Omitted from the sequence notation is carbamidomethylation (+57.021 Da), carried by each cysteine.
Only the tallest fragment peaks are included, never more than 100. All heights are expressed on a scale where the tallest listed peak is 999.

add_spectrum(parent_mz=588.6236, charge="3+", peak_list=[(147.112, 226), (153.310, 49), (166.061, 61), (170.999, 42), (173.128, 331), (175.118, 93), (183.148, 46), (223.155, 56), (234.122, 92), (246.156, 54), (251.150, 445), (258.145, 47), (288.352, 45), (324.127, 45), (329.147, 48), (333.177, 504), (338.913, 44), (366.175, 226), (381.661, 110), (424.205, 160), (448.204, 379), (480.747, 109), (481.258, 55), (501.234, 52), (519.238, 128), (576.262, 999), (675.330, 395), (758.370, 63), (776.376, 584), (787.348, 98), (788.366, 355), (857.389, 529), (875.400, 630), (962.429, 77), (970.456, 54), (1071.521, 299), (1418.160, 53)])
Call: LHDLHGDSITVGADGEK, confident, 99%
Mods: none | Mass error: +0.2 ppm | Cleavages seen: 11 of 16 | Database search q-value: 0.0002 | Measured neutral mass: 1762.849 Da | Order not fixed by the main ion series: L1-H2, L4-D7, G15-E16
Interpreted peaks:
y1 147.112
y3 333.177
y4 448.204
y5 519.238
y6 576.262
y7 675.330
y8 776.376
b2 251.150
b3 366.175
b7 788.366
b8 875.400
y2-H2O 258.145
y5-H2O 501.234
y8-H2O 758.370
b8-H2O 857.389
b10-H2O 1071.521
a2 223.155

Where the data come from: Source species: Caenorhabditis elegans. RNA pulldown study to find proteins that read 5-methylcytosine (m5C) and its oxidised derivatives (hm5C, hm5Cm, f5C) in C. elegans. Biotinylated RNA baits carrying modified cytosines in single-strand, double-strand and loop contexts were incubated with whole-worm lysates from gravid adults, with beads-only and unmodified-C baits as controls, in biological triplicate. Sample details: material: whole worm lysate, RNA bait pulldown; time: gravid adult; medium: NGM plates with E. coli HB101. Enzymatic digestion was performed using trypsin. Data acquired on Q Exactive. Charge deconvolution was applied to those fragments whose charge was readable.